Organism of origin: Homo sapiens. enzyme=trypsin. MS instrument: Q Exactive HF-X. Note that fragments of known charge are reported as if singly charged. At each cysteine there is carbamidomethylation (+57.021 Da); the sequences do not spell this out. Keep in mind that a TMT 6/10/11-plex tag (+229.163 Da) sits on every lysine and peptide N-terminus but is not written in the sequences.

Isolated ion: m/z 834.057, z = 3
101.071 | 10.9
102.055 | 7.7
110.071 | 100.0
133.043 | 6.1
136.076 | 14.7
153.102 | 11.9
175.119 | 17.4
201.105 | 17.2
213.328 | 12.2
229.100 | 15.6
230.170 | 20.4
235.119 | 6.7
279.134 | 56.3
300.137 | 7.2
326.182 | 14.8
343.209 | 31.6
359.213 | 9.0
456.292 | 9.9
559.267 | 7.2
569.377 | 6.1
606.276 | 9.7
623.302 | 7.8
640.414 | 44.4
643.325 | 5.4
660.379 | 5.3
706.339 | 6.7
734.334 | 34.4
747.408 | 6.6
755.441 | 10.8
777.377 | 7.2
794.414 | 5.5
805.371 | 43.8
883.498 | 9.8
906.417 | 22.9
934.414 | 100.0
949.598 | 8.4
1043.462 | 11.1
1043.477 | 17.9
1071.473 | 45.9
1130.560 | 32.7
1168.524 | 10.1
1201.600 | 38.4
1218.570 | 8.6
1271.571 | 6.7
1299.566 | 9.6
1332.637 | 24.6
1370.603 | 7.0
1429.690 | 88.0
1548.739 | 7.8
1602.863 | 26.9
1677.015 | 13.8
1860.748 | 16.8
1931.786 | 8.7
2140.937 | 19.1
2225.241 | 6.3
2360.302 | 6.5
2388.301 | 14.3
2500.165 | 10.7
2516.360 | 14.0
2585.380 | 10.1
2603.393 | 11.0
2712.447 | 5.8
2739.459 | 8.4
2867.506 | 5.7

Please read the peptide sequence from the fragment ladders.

A neutral mass of 2499.149 Da follows from the precursor at m/z 834.057 with charge 3+.

y ladder, read from the C-terminal end, beginning with water plus a proton (19.018):
y1 175.119: +156.101 = R
y3 343.209: +168.090 = tentatively A + P, order unknown
y4 456.292: +113.083 = L/I
y5 569.377: +113.085 = L/I
y6 640.414: +71.037 = A
y7 755.441: +115.027 = D
y8 883.498: +128.057 = Q
y10 1130.560: +247.062 = tentatively C(+57.02) + S, order unknown
y11 1201.600: +71.040 = A
y12 1332.637: +131.037 = M
y13 1429.690: +97.053 = P
Taking the last y ion from MH+ leaves 1070.47 = residues not identified by this step

b ions read from the N-terminal end; the starting point is a proton (1.007):
b1 359.213: +358.206 = E with the terminal +229.16
b3 606.276: +247.063 = tentatively C(+57.02) + S, order unknown
b4 734.334: +128.058 = Q
b5 805.371: +71.037 = A
b6 934.414: +129.043 = E
b7 1071.473: +137.059 = H
b8 1168.524: +97.051 = P
b9 1299.566: +131.042 = M
b10 1370.603: +71.037 = A
b? 1860.748: +490.145 = residues not identified by this step
b? 1931.786: +71.038 = A

So far the sequence reads E[gap 247.063]QAEHPMA[gap 247.062]QDALL[gap 168.090]R, with masses in place of the unread parts. Leu and Ile weigh the same, so both are written L.

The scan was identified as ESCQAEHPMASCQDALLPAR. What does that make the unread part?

247.063 Da is SC(cam), whose residues add up to 247.063.
247.062 Da is SC(cam), whose residues add up to 247.063.
168.090 Da is PA, whose residues add up to 168.090.
Whole peptide: calculated 2499.151 Da, measured 2499.149.

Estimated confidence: confident
Peak labels: 110.071: imm(H); 934.414: b6; 1429.690: y13; 1071.473: b7; 640.414: y6; 805.371: b5; 1201.600: y11; 734.334: b4; 1130.560: y10; 343.209: y3; 1332.637: y12; 906.417: a6; 230.170: intact tag; 2140.937: b17-NH3; 1043.477: a7; 175.119: y1; 201.105: internal PM-CO; 1860.748: b14; 229.100: internal PM; 326.182: y3-NH3; 101.071: imm(Q); 755.441: y7; 2500.165: precursor; 1168.524: b8; 456.292: y4; 883.498: y8; 606.276: b3; 1299.566: b9; 359.213: b1; 1931.786: b15; 1548.739: y14-H2O; 102.055: imm(E); 300.137: internal PMA; 777.377: a5; 1370.603: b10; 706.339: y13-H2O²⁺; 235.119: internal HP; 1271.571: a9; 133.043: imm(C(cam)); 569.377: y5